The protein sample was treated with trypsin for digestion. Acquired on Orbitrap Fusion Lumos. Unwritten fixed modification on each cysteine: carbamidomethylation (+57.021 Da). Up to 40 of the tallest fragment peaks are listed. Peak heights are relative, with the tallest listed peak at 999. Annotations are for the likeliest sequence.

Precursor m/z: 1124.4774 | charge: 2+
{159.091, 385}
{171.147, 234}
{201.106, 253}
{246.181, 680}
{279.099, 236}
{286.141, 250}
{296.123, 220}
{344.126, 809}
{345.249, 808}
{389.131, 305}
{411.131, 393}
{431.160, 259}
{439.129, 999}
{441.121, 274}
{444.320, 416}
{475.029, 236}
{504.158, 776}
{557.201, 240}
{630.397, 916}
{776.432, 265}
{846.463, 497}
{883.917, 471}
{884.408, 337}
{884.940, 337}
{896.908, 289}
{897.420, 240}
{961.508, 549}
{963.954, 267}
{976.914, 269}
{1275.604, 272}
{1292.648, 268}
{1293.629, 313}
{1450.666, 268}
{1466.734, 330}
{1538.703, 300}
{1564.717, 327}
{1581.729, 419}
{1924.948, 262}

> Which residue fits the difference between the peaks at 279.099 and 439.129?
Subtraction gives 160.030, which matches the residue mass of cysteine (C) with carbamidomethylation (160.031).

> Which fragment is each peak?
159.091 Imm-W; 246.181 y2; 279.099 b2; 344.126 internal PMD; 345.249 y3; 389.131 internal CPM; 411.131 a3; 431.160 internal PMDS; 439.129 b3; 444.320 y4; 504.158 internal DCPM; 630.397 y5; 846.463 y7; 896.908 y16-17^2; 961.508 y8; 976.914 y17-17^2; 1275.604 y11-17; 1292.648 y11; 1466.734 y13; 1564.717 y14-17; 1581.729 y14

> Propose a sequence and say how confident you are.
YDCPMDSSSSR(+0.98)DTDWVVVK
ID confidence: good

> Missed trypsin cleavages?
It has none.